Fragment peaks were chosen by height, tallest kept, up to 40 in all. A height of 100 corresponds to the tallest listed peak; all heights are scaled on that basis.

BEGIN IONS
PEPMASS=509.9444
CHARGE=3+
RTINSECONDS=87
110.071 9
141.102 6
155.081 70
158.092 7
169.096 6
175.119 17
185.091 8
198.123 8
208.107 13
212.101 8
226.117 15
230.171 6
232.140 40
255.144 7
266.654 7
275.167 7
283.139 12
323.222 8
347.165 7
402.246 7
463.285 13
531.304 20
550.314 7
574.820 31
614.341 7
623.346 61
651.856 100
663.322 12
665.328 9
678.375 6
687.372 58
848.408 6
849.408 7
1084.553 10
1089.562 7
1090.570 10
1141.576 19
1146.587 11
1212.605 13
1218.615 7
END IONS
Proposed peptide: GPAGPSGPAGK[TMTpro]DGR
P(correct): 0.99
Other possibilities: none close
Formula: C58[13C]7H107N19[15N]2O21; Calculated monoisotopic mass: 1526.8126 Da; Share of listed intensity explained: 73%; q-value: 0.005; Protein: Collagen alpha-2(I) chain (COL1A2, P08123); Protein positions: 1054-1067; Species: Homo sapiens; Order taken from the database: G1-P2, G7-K11
Marked peaks: internal PA-CO (141.10), b2 (155.08), y1-NH3 (158.09), internal PA (169.10), y1 (175.12), internal PS (185.09), a3 (198.12), b3-H2O (208.11), b3 (226.12), y2 (232.14), a4 (255.14), b4 (283.14), y3 (347.17), y8(2+) (531.30), y9(2+) (574.82), y10-H2O(2+) (614.34), y10(2+) (623.35), y11(2+) (651.86), y12-H2O(2+) (678.38), y12(2+) (687.37)

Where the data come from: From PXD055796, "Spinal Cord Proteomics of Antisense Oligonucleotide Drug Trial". Sample source (organism): Homo sapiens. Post-mortem spinal cord tissue from C9orf72 ALS patients treated with the antisense oligonucleotide BIIB078, untreated C9orf72 ALS cases and controls was profiled by global proteomics to assess target engagement and proteome changes. Samples were TMT-multiplexed in two batches, each fractionated offline by high-pH reversed-phase chromatography. The sample: run type: fraction series; material: spinal cord tissue; extract: high-pH reversed-phase peptide fraction; fraction: 49. Digestion: trypsin. Instrument and fragmentation method: Orbitrap Astral, HCD.